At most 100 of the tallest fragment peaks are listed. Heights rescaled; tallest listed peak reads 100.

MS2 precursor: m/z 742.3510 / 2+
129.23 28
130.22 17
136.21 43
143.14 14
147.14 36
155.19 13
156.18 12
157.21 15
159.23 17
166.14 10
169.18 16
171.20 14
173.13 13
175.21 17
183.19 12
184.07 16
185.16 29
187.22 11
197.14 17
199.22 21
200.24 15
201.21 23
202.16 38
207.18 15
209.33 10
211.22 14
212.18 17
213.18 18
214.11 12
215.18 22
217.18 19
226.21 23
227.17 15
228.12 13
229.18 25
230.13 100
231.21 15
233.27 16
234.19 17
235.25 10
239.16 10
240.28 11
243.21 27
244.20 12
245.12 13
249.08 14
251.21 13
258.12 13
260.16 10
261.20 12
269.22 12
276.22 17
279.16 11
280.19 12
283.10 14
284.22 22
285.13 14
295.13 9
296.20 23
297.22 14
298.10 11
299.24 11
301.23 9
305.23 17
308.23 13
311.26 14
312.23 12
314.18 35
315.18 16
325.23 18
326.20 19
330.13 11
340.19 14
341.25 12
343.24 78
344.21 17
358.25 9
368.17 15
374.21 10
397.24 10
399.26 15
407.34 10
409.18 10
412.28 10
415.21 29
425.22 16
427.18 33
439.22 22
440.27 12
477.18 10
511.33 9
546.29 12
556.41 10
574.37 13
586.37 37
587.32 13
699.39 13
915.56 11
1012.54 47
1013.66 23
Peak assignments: 136.21 Imm-Y, 147.14 y_1, 202.16 a_2, 212.18 b_2-H2O, 213.18 b_2-NH3, 230.13 b_2, 276.22 y_2, 325.23 b_3-H2O, 326.20 b_3-NH3, 343.24 b_3, 439.22 y_3, 586.37 y_4, 587.32 y_4 iso1, 699.39 y_5, 915.56 y_7, 1012.54 y_8, 1013.66 y_8 iso1
Best hit: NDLEPSEIFYEK - 0.99
Theoretical neutral mass: 1482.6878 Da; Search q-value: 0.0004; Source protein: Hexamerin 70a (Hex70a, A0A8U0WQF3); Location: 569-580; Organism: Apis mellifera; Precursor neutral mass: 1482.687 Da

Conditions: Biological source: Apis mellifera. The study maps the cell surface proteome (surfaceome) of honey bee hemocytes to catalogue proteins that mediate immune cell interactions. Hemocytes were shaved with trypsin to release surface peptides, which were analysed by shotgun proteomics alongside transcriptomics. Experimental condition: material: hemocytes; extract: cell-surface tryptic shaving peptides. The protease used was trypsin. MS instrument: Orbitrap Exploris 240 | fragmentation: HCD. Fragments were measured at unit resolution, so match them within 0.5 m/z.